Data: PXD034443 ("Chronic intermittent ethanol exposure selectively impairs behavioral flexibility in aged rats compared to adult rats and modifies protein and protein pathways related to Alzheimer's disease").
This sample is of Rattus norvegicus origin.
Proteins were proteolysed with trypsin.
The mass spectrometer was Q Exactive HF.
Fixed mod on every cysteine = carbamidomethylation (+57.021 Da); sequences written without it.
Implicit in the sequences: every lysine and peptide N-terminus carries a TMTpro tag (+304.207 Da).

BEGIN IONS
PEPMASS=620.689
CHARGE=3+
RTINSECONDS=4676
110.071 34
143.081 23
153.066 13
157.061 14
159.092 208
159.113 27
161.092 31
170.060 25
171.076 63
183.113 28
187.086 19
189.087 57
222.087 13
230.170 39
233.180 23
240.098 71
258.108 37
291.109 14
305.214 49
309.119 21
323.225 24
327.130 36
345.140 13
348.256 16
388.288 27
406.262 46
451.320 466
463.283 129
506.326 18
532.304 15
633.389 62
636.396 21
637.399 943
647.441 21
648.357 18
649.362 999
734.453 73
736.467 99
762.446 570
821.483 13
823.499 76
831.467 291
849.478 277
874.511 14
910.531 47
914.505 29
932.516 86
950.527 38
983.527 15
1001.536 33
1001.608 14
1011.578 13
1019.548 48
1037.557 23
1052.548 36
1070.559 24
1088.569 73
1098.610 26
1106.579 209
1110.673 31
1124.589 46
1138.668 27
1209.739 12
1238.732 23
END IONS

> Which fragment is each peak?
y1 451.320, y2 637.399, y3 736.467, y4 823.499, y5 910.531, y6 1011.578, y7 1098.610, b1 406.262, b2 463.283, b3 649.362, b4 762.446, b5 849.478, b6 950.527, b7 1037.557, b8 1124.589, b5-H2O 831.467, b6-H2O 932.516, b7-H2O 1019.548, b8-H2O 1106.579, a4 734.453, a5 821.483, ST-CO internal 161.092, ST-H2O internal 171.076, ST internal 189.087, immonium W 159.092, tag ion 305.214

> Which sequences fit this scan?
TGWISTSSVWK [near certain, 99%]